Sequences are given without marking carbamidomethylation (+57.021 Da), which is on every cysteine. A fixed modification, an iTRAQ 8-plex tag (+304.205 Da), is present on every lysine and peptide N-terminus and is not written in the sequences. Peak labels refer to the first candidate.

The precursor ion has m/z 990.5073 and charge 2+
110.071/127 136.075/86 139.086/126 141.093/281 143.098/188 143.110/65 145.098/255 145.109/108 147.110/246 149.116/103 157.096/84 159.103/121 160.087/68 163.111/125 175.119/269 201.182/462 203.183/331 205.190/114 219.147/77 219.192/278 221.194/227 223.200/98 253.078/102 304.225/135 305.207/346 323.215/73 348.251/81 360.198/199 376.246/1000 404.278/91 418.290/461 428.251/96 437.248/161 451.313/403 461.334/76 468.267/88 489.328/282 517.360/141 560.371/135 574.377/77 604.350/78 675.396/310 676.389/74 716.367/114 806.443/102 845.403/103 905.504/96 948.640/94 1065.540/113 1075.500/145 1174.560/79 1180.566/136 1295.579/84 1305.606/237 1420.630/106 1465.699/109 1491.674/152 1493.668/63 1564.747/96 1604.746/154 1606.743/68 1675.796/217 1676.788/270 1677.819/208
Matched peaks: 175.119: y1, 360.198: y3, 716.367: y6, 845.403: y7, 1075.500: y9, 1174.560: y10, 1305.606: y11, 1420.630: y12, 1491.674: y13, 1604.746: y14, 376.246: b1, 489.328: b2, 560.371: b3, 675.396: b4, 806.443: b5, 905.504: b6, 348.251: a1, 461.334: a2
Best candidate: ALADMVTEENLEQGR
Estimated probability: 99%
Mods: only the fixed ones; Formula: C75[13C]7H138N23[15N]O30S; Monoisotopic mass: 1978.9937 Da; Error: +3.2 ppm; Protein match: Malic enzyme (C7M84_009761, A0A423T5V2); Location: 540-554; Taxon: Penaeus vannamei; Neutral mass: 1979.000 Da; Residues whose order the peaks leave open: T7-E8, N10-E12, Q13-G14

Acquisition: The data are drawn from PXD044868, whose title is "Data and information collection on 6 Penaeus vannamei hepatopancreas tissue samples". Material from Penaeus vannamei was analysed. Sample details: material: hepatopancreas; treatment: white spot syndrome virus infection; time: 12 h post infection. Protease for the digest: trypsin. The mass spectrometer used for acquisition was Q Exactive HF.